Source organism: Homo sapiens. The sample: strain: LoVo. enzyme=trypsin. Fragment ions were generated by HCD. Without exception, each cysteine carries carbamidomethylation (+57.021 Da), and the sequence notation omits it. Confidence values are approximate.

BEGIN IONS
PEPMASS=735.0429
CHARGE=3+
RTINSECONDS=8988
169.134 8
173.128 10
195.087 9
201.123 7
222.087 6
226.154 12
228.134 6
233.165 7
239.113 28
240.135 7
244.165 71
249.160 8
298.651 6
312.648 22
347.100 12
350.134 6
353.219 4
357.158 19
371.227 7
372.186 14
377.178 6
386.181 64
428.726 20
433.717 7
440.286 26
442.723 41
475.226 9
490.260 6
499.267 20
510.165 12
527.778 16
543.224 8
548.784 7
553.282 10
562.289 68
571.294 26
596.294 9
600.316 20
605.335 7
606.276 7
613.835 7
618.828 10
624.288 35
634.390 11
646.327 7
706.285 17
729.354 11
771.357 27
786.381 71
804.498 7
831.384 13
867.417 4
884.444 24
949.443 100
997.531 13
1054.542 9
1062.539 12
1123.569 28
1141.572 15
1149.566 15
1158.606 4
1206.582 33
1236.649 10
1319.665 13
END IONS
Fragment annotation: 244.165 [y2 +PK] | 440.286 [y4 +PV] | 600.316 [y5 +C] | 729.354 [y6 +E] | 786.381 [y7 +G] | 949.443 [y8 +Y] | 475.226 [y8++] | 1149.566 [y10 +SI] | 1206.582 [y11 +G] | 1319.665 [y12 +L] | 239.113 [b2 +TH] | 624.288 [b5 +TFH] | 312.648 [b5++] | 771.357 [b6 +F] | 386.181 [b6++] | 884.444 [b7 +L] | 442.723 [b7++] | 997.531 [b8 +L] | 499.267 [b8++] | 1054.542 [b9 +G] | 527.778 [b9++] | 1141.572 [b10 +S] | 571.294 [b10++] | 226.154 [y2-H2O] | 606.276 [b5-H2O] | 377.178 [b6-H2O++] | 433.717 [b7-H2O++] | 490.260 [b8-H2O++] | 1123.569 [b10-H2O] | 562.289 [b10-H2O++] | 1236.649 [b11-H2O] | 618.828 [b11-H2O++] | 596.294 [a5] | 173.128 [internal SI-CO] | 201.123 [internal SI] | 347.100 [internal GEC] | 350.134 [internal YGE] | 357.158 [internal CPV] | 371.227 [internal LLGS] | 510.165 [internal YGEC]
Matches:
- THTFHFLLGSIYGECPVPK (99%)
Elemental formula: C103H151N25O27S; Mass error: +6.2 ppm; Protein match: Non-structural maintenance of chromosomes element 4 homolog A (NSMCE4A, Q9NXX6); Protein's organism: Homo sapiens; Order taken from the database: T1-H2, T3-H5, P16-V17, P18-K19